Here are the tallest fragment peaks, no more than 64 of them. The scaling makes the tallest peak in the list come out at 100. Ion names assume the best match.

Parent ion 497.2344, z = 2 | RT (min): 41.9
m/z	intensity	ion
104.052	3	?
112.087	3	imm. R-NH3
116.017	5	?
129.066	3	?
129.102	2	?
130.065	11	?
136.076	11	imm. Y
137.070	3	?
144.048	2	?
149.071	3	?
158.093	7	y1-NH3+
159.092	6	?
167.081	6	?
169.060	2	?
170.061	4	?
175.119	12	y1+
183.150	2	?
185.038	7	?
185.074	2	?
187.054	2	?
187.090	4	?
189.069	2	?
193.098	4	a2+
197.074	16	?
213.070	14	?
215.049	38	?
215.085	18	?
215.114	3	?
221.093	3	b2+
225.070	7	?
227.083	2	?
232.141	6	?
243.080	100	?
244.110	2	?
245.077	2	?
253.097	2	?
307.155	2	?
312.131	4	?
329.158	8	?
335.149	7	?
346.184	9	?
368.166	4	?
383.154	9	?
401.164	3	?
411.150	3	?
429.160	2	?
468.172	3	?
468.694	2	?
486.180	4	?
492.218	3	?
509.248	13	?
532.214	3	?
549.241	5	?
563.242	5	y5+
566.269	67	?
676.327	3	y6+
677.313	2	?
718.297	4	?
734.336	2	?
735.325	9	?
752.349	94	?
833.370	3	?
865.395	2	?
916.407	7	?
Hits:
- YGPLADSDR: good, 90%
Molecular formula: C42H64N12O16; Calculated mass: 992.4563 Da; Error: -2.1 ppm; Protein: NADH dehydrogenase [ubiquinone] flavoprotein 1, mitochondrial (A0A8R2DNF3); Location: 44-52; Species: Bombyx mori; Observed mass: 992.454 Da; Order not shown by the fragments: Y1-G2, A5-D8

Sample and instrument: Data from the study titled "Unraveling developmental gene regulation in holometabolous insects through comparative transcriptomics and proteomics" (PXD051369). Organism of origin: Bombyx mori. Experimental condition: material: whole animal; time: egg, freshly laid (white); stage: egg. Cleaved with trypsin. Run on Orbitrap Exploris 480, fragmented with HCD.